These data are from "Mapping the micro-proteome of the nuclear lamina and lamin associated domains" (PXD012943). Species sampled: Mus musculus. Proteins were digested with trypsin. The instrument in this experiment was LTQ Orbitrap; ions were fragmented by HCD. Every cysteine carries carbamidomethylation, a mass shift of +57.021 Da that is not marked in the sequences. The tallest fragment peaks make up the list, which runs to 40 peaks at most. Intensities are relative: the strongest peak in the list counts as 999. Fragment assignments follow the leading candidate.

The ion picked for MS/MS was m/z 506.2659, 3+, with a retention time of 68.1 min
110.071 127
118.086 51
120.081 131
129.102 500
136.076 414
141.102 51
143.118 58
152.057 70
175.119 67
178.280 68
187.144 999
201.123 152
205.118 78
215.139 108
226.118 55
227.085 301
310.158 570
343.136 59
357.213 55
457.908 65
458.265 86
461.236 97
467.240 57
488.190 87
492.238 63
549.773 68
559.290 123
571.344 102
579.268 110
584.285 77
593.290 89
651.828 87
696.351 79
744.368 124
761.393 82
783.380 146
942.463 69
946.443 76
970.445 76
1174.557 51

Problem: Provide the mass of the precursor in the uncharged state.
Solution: The neutral mass is 1515.776 Da, from (m/z − 1.00728) × 3.

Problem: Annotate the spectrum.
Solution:
- 110.07: imm(H)
- 118.09: y1
- 136.08: imm(Y)
- 187.14: a2
- 205.12: y2
- 215.14: b2
- 357.21: internal LKD
- 458.27: b4
- 492.24: internal HK[+226.0776]
- 559.29: y3
- 571.34: b5
- 579.27: y8-NH3++
- 651.83: y9++
- 696.35: y4
- 783.38: y5
- 946.44: y6
- 1174.56: y8

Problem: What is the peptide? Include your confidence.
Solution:
1) TLKDLYSHK[+226.0776]SV (0.85)

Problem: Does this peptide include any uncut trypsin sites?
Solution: 1; cleavage was missed after K3.

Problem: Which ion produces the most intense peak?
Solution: The peak at m/z 187.144 is assigned to a2, which represents the first 2 residues (TL), charge 1+, minus CO.

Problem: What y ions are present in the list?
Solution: y1, y2, y3, y4, y5, y6, y8 and y9.